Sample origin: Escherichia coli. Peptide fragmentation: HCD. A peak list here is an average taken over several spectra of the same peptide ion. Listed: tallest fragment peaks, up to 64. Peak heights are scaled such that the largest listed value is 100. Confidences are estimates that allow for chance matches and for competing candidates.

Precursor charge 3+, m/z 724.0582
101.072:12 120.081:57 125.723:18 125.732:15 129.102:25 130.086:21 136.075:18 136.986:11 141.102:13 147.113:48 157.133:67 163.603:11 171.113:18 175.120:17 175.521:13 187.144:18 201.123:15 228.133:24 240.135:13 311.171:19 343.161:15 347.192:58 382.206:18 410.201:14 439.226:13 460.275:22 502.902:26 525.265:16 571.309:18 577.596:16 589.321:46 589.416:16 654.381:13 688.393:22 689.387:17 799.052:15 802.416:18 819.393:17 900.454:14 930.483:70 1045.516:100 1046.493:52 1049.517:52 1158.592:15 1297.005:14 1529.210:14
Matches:
1. LALS[+27.9949]GALTVGTLDGANVEIAEK (about even, 55%)
2. [+27.9949]-LALSGALTVGTLDGANVEIAEK (less likely, 30%)
The doubt is over which residue is modified.
Peaks accounted for, assuming the first: 129.10 is y1-H2O | 130.09 is y1-NH3 | 147.11 is y1 | 157.13 is a2 | 201.12 is int. TV | 343.16 is int. NVE | 347.19 is y3 | 460.28 is y4 | 571.31 is y5-H2O | 589.32 is y5 | 654.38 is b7 | 688.39 is y6 | 689.39 is y6 M+1 | 802.42 is y7 | 930.48 is y9 | 1045.52 is y10 | 1158.59 is y11